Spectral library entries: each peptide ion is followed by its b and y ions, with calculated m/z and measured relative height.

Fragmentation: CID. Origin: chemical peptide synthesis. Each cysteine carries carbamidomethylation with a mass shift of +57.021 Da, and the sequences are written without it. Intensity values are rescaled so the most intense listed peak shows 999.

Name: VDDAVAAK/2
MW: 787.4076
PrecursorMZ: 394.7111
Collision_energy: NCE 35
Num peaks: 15
147.113 41 y1
215.103 290 b2
218.150 20 y2
230.150 11 y5(2+)
289.187 98 y3
330.130 175 b3
345.177 11 y7(2+)
388.255 999 y4
401.167 24 b4
459.293 85 y5
500.235 39 b5
571.272 21 b6
574.320 697 y6
642.309 31 b7
689.346 273 y7

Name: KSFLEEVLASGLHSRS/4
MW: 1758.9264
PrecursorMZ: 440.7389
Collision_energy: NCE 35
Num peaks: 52
162.752 1 y4(3+)
175.095 3 y3(2+)
182.105 1 b3(2+)
200.447 3 y5(3+)
216.134 4 b2
219.454 5 y6(3+)
238.647 4 b4(2+)
248.465 1 y7(3+)
262.151 3 y2
272.144 14 y8(3+)
300.167 8 y5(2+)
303.168 29 b5(2+)
309.838 289 y9(3+)
328.677 67 y6(2+)
342.861 169 y10(3+)
349.183 6 y3
363.203 23 b3
367.690 94 b6(2+)
372.193 149 y7(2+)
385.875 40 y11(3+)
407.712 999 y8(2+)
417.224 258 b7(2+)
428.890 21 y12(3+)
464.254 752 y9(2+)
466.584 6 y13(3+)
471.258 11 b13(3+)
473.766 227 b8(2+)
476.287 80 b4
486.242 7 y4
500.268 10 b14(3+)
509.284 54 b9(2+)
513.788 257 y10(2+)
515.607 9 y14(3+)
544.618 18 y15(3+)
552.302 27 b15(3+)
552.800 27 b10(2+)
578.309 178 y11(2+)
581.311 7 b11(2+)
599.326 6 y5
605.329 74 b5
642.831 9 y12(2+)
656.347 5 y6
699.373 3 y13(2+)
706.383 9 b13(2+)
734.372 211 b6
743.379 2 y7
814.417 1 y8
816.423 5 y15(2+)
833.440 137 b7
927.501 1 y9
946.524 5 b8
1017.562 1 b9

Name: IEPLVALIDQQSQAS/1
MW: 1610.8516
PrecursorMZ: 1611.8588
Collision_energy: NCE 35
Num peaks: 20
520.236 20 y5
552.339 28 b5
623.376 348 b6
648.295 96 y6
736.460 734 b7
763.322 126 y7
849.544 999 b8
876.406 195 y8
964.571 300 b9
989.490 191 y9
1060.527 207 y10
1092.630 509 b10
1159.595 118 y11
1220.688 715 b11
1272.679 104 y12
1307.721 450 b12
1369.732 490 y13
1435.779 401 b13
1498.775 32 y14
1506.816 669 b14